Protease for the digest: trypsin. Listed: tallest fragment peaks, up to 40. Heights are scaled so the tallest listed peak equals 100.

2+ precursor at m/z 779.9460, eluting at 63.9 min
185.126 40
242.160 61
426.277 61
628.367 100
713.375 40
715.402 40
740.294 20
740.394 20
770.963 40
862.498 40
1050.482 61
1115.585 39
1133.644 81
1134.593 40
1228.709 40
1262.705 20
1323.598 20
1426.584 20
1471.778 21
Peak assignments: y6 628.367; y7 715.402; y8 862.498; y11 1133.644; b2 185.126; b4 426.277; y11-H2O 1115.585; y12-H2O 1228.709; parent-H2O++ 770.963
Possible sequences:
  ALQLGTLFSPAEALK 90%
PTMs: none
Formula: C72H119N17O21
Calculated monoisotopic mass: 1557.8766 Da
Intensity explained: 60%